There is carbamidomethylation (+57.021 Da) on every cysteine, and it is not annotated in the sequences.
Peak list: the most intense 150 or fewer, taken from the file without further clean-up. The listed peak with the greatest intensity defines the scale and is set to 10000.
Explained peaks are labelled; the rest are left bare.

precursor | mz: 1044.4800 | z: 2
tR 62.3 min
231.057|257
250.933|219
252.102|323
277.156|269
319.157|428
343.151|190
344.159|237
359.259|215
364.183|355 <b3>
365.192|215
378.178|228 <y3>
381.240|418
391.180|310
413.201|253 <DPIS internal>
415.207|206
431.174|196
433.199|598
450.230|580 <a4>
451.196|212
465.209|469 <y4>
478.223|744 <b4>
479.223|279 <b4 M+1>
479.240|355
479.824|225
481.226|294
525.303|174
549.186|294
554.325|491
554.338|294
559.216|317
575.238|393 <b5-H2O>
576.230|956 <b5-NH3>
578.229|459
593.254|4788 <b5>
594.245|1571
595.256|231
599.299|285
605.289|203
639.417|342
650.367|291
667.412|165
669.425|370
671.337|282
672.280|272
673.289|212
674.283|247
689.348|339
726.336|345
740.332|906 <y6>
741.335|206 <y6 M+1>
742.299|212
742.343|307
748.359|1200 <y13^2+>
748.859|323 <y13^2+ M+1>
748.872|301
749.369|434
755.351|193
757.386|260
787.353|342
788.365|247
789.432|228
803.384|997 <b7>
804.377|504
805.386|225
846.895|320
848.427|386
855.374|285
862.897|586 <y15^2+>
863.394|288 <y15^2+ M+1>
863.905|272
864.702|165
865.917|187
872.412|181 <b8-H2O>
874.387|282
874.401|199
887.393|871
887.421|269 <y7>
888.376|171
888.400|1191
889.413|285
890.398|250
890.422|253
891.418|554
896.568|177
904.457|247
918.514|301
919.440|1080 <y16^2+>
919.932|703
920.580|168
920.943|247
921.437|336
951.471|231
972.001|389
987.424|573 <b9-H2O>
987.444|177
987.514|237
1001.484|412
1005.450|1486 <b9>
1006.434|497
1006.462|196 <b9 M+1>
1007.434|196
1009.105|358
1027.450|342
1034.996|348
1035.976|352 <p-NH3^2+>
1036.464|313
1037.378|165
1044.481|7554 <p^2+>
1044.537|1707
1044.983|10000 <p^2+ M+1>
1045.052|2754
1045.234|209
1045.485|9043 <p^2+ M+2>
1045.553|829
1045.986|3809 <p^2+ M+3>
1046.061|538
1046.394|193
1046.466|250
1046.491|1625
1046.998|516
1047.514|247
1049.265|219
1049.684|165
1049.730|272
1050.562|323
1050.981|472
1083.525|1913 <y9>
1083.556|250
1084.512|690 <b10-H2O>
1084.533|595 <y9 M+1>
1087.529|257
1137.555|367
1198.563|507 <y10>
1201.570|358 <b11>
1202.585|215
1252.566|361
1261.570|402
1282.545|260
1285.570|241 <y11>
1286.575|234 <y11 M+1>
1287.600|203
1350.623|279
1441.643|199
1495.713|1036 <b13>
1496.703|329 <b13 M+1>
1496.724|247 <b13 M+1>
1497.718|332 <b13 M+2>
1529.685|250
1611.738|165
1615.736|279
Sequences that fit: {"SYLNDPISDPVFFQSCAK": "almost certain"}
Mods: only the fixed ones
Calculated monoisotopic mass: 2086.9670 Da
Mass error: -10.3 ppm
Matched intensity: 57%
Measured neutral mass: 2086.945 Da

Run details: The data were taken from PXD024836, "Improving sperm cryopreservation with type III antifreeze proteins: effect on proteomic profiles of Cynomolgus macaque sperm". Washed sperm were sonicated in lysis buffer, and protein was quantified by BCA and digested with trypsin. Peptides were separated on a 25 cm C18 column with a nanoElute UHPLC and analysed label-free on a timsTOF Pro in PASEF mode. Sample details: organism: Macaca fascicularis; material: sperm. Enzymatic digestion was performed using trypsin. Instrument | timsTOF Pro.